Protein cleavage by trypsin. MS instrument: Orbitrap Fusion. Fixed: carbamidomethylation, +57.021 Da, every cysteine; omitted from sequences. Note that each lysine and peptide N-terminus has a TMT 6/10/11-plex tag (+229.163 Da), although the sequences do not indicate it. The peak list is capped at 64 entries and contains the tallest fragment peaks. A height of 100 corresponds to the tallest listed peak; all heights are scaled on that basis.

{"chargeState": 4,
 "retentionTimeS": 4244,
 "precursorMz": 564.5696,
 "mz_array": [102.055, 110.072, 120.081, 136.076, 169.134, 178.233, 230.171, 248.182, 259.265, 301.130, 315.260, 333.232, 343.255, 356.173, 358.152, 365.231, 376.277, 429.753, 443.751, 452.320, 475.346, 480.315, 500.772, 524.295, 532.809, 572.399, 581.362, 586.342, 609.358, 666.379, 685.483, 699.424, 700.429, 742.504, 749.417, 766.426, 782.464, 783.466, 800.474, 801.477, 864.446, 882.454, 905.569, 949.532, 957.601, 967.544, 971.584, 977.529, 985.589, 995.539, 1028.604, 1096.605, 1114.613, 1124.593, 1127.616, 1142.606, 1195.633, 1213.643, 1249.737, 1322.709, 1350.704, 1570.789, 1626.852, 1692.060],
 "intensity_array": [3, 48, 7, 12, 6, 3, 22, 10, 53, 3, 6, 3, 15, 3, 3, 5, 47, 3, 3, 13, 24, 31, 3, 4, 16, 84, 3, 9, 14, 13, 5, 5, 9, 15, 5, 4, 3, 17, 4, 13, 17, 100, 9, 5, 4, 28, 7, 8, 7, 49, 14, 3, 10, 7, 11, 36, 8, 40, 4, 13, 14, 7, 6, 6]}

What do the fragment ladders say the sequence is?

The precursor at m/z 564.5696, charge 4+, has a neutral mass of 2254.249 Da.

Start at 19.018 (water plus a proton) and follow the y series from the C-terminus:
y1 376.277: +357.259 = K(+229.16)
y2 475.346: +99.069 = V
y3 572.399: +97.053 = P
y4 685.483: +113.084 = L/I
y5 742.504: +57.021 = G
y6 905.569: +163.065 = Y
Last y -> MH+ (whole peptide): 1349.69 = residues not identified by this step

b ladder as read from the N-terminus, with a proton (1.007) as the base:
b1 343.255: +342.248 = L/I with the terminal +229.16
b2 480.315: +137.060 = H
b3 609.358: +129.043 = E
b4 666.379: +57.021 = G
b6 882.454: +216.075 = a gap that could be D + T, or E + S
b7 995.539: +113.085 = L/I
b8 1142.606: +147.067 = F
b9 1213.643: +71.037 = A
b10 1350.704: +137.061 = H
b12 1570.789: +220.085 = a gap that could be G + Y

That gives LHEG[216.075 Da]LFAHYGLPVK; these steps do not settle the rest. Each L may be isoleucine.

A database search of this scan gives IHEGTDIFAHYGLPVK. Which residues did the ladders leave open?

216.075: TD, 216.075 by calculation
Calculated mass 2254.252 Da; observed 2254.249 Da.

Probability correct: 0.99
Fragment annotation:
* 376.277 = y1
* 475.346 = y2
* 572.399 = y3
* 685.483 = y4
* 742.504 = y5
* 905.569 = y6
* 343.255 = b1
* 480.315 = b2
* 609.358 = b3
* 666.379 = b4
* 882.454 = b6
* 995.539 = b7
* 1142.606 = b8
* 1213.643 = b9
* 1350.704 = b10
* 1570.789 = b12
* 749.417 = b5-H2O
* 864.446 = b6-H2O
* 977.529 = b7-H2O
* 1124.593 = b8-H2O
* 1195.633 = b9-H2O
* 315.260 = a1
* 452.320 = a2
* 581.362 = a3
* 967.544 = a7
* 1114.613 = a8
* 1322.709 = a10
* 301.130 = int. HY
* 356.173 = int. FAH
* 358.152 = int. HYG
* 102.055 = immonium E
* 110.072 = immonium H
* 120.081 = immonium F
* 136.076 = immonium Y
* 230.171 = tag ion